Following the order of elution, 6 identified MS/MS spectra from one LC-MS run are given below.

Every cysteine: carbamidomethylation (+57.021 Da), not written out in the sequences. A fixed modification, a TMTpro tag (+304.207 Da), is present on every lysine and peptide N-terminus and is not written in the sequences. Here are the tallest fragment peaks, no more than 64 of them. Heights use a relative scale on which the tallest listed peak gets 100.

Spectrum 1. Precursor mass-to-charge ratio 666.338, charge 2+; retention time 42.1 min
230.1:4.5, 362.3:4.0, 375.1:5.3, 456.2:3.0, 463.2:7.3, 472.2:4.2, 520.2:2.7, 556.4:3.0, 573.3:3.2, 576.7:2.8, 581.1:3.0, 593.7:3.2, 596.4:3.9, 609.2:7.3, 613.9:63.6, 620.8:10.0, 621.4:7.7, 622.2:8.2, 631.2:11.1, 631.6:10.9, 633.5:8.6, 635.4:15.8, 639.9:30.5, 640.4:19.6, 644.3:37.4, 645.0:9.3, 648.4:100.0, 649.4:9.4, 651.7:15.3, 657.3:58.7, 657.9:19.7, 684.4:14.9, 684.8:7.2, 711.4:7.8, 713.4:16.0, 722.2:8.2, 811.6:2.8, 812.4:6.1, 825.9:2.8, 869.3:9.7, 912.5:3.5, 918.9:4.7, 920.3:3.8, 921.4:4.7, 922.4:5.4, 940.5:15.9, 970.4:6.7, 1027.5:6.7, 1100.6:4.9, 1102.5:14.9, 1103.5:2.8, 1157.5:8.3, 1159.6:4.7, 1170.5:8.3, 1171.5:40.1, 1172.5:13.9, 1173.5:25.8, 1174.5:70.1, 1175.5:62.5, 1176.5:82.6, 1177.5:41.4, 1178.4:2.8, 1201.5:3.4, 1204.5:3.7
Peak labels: 520.2 = y4, 722.2 = y6 +TT, 869.3 = y7 +F, 970.4 = y8 +T, 362.3 = b1 +G, 463.2 = b2 +T, 711.4 = b4 +FT, 812.4 = b5 +T, 940.5 = b6 +Q, 1100.6 = b7 +C, 1157.5 = b8 +G, 375.1 = y3-NH3, 922.4 = b6-H2O, 657.3 = p-H2O++
Peptide matches:
  GTFTTQCGR: probable, 90%
Calculated monoisotopic mass: 1330.6624 Da; Neutral mass: 1330.661 Da

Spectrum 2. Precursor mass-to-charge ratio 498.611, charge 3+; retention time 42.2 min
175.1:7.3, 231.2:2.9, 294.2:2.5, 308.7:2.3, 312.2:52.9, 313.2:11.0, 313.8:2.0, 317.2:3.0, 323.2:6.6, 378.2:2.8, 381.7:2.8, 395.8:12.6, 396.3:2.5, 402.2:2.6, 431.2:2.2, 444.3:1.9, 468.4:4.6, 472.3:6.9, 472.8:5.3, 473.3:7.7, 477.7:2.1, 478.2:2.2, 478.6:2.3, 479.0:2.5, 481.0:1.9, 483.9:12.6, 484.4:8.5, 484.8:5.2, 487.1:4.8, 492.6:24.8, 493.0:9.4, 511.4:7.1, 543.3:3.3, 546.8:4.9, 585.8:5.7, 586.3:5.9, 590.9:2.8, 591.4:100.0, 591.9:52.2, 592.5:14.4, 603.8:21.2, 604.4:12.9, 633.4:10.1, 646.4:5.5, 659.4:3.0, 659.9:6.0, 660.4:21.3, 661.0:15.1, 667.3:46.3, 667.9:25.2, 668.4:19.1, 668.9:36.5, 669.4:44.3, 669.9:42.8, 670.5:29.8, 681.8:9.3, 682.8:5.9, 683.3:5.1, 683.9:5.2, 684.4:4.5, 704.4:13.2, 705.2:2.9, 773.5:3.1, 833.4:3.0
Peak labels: 175.1 = y1 +R, 402.2 = y3 +NL, 473.3 = y4 +A, 633.4 = y5 +C, 317.2 = y5++, 704.4 = y6 +A, 833.4 = y7 +E, 395.8 = b4++, 511.4 = b6++ +AC, 546.8 = b7++ +A, 603.8 = b8++ +N, 660.4 = b9++ +L, 543.3 = b2-NH3, 773.5 = b4-NH3, 493.0 = p-H2O+++
Peptide matches:
  RVTEACANLR: confident, 99%
Calculated monoisotopic mass: 1492.8105 Da; Neutral mass: 1492.811 Da

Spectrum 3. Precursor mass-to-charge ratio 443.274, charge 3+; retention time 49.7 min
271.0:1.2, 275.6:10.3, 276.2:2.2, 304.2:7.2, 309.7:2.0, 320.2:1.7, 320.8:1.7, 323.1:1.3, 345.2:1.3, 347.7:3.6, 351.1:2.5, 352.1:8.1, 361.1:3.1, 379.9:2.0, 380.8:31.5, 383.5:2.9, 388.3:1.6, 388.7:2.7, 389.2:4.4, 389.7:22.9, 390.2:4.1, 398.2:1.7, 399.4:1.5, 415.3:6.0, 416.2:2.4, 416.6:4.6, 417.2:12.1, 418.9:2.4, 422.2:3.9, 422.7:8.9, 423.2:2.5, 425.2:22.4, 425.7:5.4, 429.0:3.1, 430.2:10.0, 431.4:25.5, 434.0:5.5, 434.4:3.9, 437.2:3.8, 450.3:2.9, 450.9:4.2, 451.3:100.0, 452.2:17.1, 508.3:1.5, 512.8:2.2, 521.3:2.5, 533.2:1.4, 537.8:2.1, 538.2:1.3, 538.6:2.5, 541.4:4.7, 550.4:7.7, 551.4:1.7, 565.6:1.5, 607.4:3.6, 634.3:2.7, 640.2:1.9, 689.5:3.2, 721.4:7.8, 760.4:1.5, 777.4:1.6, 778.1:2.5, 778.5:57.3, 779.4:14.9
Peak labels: 451.3 = y1 +K, 550.4 = y2 +V, 275.6 = y2++, 607.4 = y3 +G, 347.7 = y4++ +S, 634.3 = b3 +VET, 721.4 = b4 +S, 778.5 = b5 +G, 352.1 = b4-H2O++, 380.8 = b5-H2O++, 430.2 = b6-H2O++, 452.2 = y1 iso1, 551.4 = y2 iso1, 779.4 = b5 iso1
Peptide matches:
  VETSGVK: confident, 99%
Calculated monoisotopic mass: 1326.8004 Da; Neutral mass: 1326.800 Da

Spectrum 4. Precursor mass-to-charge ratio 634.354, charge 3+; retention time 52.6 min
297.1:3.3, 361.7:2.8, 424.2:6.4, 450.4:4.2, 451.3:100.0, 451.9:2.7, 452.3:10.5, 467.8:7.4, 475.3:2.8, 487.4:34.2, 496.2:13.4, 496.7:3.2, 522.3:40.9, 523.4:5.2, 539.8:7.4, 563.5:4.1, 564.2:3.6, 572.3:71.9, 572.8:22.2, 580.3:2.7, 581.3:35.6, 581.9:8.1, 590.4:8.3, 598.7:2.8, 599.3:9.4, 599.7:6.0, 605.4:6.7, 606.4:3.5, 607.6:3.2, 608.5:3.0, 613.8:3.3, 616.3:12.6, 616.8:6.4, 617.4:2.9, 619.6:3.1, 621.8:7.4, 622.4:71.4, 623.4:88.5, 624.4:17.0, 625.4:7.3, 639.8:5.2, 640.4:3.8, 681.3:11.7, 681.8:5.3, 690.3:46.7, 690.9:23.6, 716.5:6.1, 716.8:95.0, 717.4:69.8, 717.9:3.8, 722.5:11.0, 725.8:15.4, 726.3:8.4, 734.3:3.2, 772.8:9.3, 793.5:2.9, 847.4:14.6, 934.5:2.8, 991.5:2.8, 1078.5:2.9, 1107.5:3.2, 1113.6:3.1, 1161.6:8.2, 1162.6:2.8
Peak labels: 451.3 = y1 +K, 522.3 = y2 +A, 623.4 = y3 +T, 722.5 = y4 +V, 847.4 = b5, 934.5 = b6 +S, 467.8 = b6++, 991.5 = b7 +G, 496.2 = b7++, 1078.5 = b8 +S, 539.8 = b8++, 590.4 = b9++ +T, 639.8 = b10++ +V, 690.3 = b11++ +T, 726.3 = b12++ +A, 605.4 = y3-H2O, 487.4 = b7-H2O++, 1161.6 = b9-H2O, 581.3 = b9-H2O++, 681.3 = b11-H2O++, 716.8 = b12-H2O++, 523.4 = y2 iso1, 624.4 = y3 iso1
Peptide matches:
  ENADISGSTVTAK: confident, 99%
Calculated monoisotopic mass: 1900.0399 Da; Neutral mass: 1900.040 Da

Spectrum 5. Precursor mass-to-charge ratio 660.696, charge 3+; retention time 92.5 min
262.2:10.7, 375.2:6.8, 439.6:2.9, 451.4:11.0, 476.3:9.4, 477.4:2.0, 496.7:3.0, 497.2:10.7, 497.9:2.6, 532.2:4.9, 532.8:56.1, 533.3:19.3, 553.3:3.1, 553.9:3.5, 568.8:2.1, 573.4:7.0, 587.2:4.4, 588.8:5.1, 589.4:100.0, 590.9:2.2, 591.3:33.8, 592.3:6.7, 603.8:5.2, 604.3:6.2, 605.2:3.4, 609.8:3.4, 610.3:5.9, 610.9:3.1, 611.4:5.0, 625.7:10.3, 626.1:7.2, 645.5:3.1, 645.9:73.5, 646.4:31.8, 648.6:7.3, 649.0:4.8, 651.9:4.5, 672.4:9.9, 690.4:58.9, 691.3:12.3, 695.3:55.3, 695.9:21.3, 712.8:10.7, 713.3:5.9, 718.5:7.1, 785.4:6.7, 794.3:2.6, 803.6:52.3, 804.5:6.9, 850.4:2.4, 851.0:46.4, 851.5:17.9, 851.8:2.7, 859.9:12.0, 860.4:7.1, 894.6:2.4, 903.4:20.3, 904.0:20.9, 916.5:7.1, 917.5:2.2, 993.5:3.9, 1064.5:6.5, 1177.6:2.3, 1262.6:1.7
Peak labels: 262.2 = y2 +SR, 375.2 = y3 +I, 476.3 = y4 +T, 591.3 = y5 +D, 690.4 = y6 +V, 916.5 = y8 +LL, 1262.6 = y11 +CDA, 718.5 = b4, 993.5 = b6 +CD, 497.2 = b6++, 1064.5 = b7 +A, 532.8 = b7++, 1177.6 = b8 +L, 589.4 = b8++, 645.9 = b9++ +L, 695.3 = b10++ +V, 859.9 = b13++ +DTI, 904.0 = b14++ +S, 573.4 = y5-H2O, 672.4 = y6-H2O, 785.4 = y7-H2O, 851.0 = b13-H2O++, 894.6 = b14-H2O++, 803.6 = b12++ or y7, 477.4 = y4 iso1, 592.3 = y5 iso1, 691.3 = y6 iso1, 917.5 = y8 iso1
Peptide matches:
  SNVLCDALLVDTISR: confident, 99%
Calculated monoisotopic mass: 1979.0682 Da; Neutral mass: 1979.066 Da

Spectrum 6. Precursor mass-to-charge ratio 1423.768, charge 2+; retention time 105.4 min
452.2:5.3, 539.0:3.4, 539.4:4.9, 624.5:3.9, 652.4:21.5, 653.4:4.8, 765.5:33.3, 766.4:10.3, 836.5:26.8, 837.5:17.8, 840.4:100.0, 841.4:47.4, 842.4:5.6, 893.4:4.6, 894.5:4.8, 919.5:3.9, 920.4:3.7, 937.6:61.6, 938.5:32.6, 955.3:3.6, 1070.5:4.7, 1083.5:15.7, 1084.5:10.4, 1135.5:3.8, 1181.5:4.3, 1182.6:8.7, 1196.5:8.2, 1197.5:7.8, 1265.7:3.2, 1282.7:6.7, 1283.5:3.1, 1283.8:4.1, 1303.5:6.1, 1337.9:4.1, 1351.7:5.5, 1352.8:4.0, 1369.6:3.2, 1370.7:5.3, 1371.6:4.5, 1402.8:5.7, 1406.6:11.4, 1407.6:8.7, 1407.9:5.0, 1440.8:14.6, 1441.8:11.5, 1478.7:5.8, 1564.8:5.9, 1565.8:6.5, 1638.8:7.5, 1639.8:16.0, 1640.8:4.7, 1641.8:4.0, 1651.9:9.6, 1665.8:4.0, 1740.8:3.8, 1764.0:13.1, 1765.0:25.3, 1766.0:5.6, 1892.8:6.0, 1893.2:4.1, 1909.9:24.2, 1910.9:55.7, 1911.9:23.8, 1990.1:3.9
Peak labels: 840.4 = y8, 955.3 = y9 +D, 1083.5 = y11 +GA, 1196.5 = y12 +I, 1406.6 = y14 +PL, 1564.8 = y16 +SA, 1665.8 = y17 +T, 1909.9 = y19 +PF, 452.2 = b1 +F, 539.4 = b2 +S, 652.4 = b3 +L, 765.5 = b4 +I, 836.5 = b5 +A, 937.6 = b6 +T, 1181.5 = b8 +PF, 1282.7 = b9 +T, 1440.8 = b11 +SA, 1764.0 = b14 +PLI, 919.5 = b6-H2O, 1265.7 = b9-NH3, 1351.7 = b10-H2O, 1990.1 = b17-NH3, 624.5 = a3, 653.4 = b3 iso1, 766.4 = b4 iso1, 837.5 = b5 iso1, 841.4 = y8 iso1, 938.5 = b6 iso1, 1084.5 = y11 iso1, 1197.5 = y12 iso1, 1283.5 = b9 iso1, 1352.8 = b10-H2O iso1, 1407.6 = y14 iso1, 1441.8 = b11 iso1, 1565.8 = y16 iso1
Peptide matches:
  FSLIATPFTSAPLIGADPGLADDPR: confident, 99%
Calculated monoisotopic mass: 2845.5187 Da; Neutral mass: 2845.521 Da

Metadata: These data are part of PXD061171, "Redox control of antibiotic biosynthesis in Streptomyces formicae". Sample from Streptomyces formicae. Recorded for this sample: material: whole-cell biomass; medium: SFM agar; time: 5 days growth. Proteins were proteolysed with trypsin. MS2 spectra: CID, acquired on Orbitrap Eclipse. Expect fragment mass errors of up to 0.5 m/z.